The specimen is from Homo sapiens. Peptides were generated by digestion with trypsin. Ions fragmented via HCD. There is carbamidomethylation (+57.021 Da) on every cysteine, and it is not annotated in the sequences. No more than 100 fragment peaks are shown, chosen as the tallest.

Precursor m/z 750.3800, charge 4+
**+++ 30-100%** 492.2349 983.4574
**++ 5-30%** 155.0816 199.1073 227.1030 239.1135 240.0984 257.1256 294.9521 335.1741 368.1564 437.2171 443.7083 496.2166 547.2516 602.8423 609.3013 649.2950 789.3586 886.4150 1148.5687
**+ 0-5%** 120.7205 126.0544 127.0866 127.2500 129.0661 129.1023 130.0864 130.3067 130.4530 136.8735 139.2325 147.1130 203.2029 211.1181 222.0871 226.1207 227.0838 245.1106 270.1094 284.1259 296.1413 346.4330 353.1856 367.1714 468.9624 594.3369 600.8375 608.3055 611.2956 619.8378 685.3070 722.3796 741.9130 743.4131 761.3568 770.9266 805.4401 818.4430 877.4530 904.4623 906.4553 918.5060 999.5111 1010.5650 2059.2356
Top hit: QQQQLLQPRPSPVGSSGPEPPGGQPDGMK as its M+1 isotope - fairly high
Mods: none; Elemental formula: C127H205N39O43S; Monoisotopic mass: 2996.4774 Da; Cleavages seen: 7 of 28; Species: Homo sapiens; Residues whose order the peaks leave open: Q3-E19, G22-Q24, P25-D26, G27-M28
Assigned peaks:
  492.2349 y10^2
  983.4574 y10
  886.4150 y9
  609.3013 b5-NH3
  227.1030 int(PE)
  547.2516 y5
  335.1741 y3
  443.7083 y9^2
  496.2166 b4-NH3
  368.1564 b3-NH3
  789.3586 y8
  240.0984 b2-NH3
  437.2171 int(PPGGQ)
  257.1256 b2
  199.1073 int(PE-CO)
  239.1135 b2-H2O
  155.0816 int(GP)
  284.1259 int(GPE)
  608.3055 b5-H2O
  129.1023 y1-H2O
  147.1130 y1
  999.5111 b19-NH3^2
  722.3796 b6-NH3
  741.9130 b13-H2O^2
  130.0864 y1-NH3
  770.9266 b14-NH3^2
  367.1714 b3-H2O
  127.0866 int(GP-CO)
  600.8375 b10-NH3^2
  270.1094 int(PDG)
  226.1207 int(QP)